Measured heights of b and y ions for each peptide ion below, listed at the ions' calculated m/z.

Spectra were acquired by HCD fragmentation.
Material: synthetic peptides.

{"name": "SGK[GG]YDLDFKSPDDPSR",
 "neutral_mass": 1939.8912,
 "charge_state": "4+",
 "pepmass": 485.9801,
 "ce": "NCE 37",
 "msms": [[145.061, 6, "b2"], [175.119, 13, "y1"], [180.106, 8, "y3^2"], [262.151, 13, "y2"], [343.659, 5, "y6^2"], [359.204, 100, "y3"], [387.199, 18, "b3"], [451.222, 5, "y8^2"], [474.231, 14, "y4"], [524.757, 2, "y9^2"], [550.262, 4, "b4"], [582.270, 2, "y10^2"], [589.258, 6, "y5"], [665.289, 6, "b5"], [686.310, 32, "y6"], [773.342, 37, "y7"], [777.857, 1, "y13^2"], [778.373, 1, "b6"], [901.437, 5, "y8"], [1048.506, 1, "y9"]]}

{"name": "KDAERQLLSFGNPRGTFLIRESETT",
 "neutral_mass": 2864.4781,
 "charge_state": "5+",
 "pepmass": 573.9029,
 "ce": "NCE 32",
 "msms": [[120.066, 100, "y1"], [221.113, 17, "y2"], [244.129, 5, "b2"], [300.659, 3, "b5^2"], [364.688, 4, "b6^2"], [421.230, 13, "b7^2"], [477.772, 16, "b8^2"], [521.288, 4, "b9^2"], [538.290, 3, "b14^3"], [548.288, 1, "y9^2"], [590.980, 6, "b16^3"], [594.822, 2, "b10^2"], [623.333, 4, "b11^2"], [640.003, 8, "b17^3"], [677.697, 3, "b18^3"], [680.354, 14, "b12^2"], [722.332, 2, "y6"], [728.369, 2, "b6"], [835.442, 6, "b15^2"], [839.431, 3, "y15^2"], [841.453, 4, "b7"], [874.793, 2, "y23^3"], [882.465, 5, "b23^3"], [959.500, 3, "b17^2"]]}

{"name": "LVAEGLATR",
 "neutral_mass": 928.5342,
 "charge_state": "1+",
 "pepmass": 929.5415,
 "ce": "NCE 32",
 "msms": [[175.119, 53, "y1"], [276.167, 11, "y2"], [284.197, 12, "b3"], [347.204, 18, "y3"], [470.261, 20, "b5"], [517.309, 100, "y5"], [583.345, 14, "b6"], [654.382, 10, "b7"]]}